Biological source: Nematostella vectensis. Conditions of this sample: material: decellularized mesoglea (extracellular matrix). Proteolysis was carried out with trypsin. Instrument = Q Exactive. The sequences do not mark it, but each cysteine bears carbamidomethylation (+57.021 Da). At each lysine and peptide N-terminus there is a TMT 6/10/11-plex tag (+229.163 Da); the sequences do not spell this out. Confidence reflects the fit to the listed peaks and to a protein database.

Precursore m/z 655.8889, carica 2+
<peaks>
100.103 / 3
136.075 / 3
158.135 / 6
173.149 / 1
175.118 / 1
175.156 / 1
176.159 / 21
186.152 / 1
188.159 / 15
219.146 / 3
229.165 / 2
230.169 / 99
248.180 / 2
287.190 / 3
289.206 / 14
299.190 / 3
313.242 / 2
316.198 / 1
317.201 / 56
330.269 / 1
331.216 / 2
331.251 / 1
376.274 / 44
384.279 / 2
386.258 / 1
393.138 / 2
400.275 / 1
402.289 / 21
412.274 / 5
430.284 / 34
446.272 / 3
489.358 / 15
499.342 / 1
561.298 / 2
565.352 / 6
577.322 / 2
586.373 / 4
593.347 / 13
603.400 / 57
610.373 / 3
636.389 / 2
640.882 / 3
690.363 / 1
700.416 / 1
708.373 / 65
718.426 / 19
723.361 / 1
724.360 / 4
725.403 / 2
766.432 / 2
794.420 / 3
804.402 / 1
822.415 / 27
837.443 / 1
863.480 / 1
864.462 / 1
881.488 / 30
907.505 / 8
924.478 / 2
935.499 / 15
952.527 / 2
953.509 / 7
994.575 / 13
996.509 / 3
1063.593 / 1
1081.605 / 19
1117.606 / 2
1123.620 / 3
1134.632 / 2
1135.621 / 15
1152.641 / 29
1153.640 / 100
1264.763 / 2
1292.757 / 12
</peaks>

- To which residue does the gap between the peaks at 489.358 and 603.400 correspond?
  The gap is 114.042, which matches asparagine (N), residue mass 114.043.

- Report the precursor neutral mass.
  Mass (neutral) 1309.763 Da, computed as (m/z − 1.00728) × 2.

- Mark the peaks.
  376.274 is y1 +K, 489.358 is y2 +L, 603.400 is y3 +N, 718.426 is y4 +D, 881.488 is y5 +Y, 994.575 is y6 +I, 317.201 is b1 +S, 430.284 is b2 +I, 593.347 is b3 +Y, 708.373 is b4 +D, 822.415 is b5 +N, 935.499 is b6 +L, 586.373 is y3-NH3, 700.416 is y4-H2O, 863.480 is y5-H2O, 864.462 is y5-NH3, 412.274 is b2-H2O, 690.363 is b4-H2O, 804.402 is b5-H2O, 289.206 is a1, 402.289 is a2, 565.352 is a3, 794.420 is a5, 907.505 is a6, 393.138 is YDN internal, 136.075 is Y immonium, 230.169 is intact tag

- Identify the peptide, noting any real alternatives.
    SIYDNLK [0.99]

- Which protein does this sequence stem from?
  ATP synthase subunit d, mitochondrial (NEMVEDRAFT_v1g191692, A7SNG9), residues 33 to 39.

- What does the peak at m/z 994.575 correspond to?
  Ion: y6. m/z: 994.575. Corresponds to the last 6 residues (IYDNLK), charge 1+.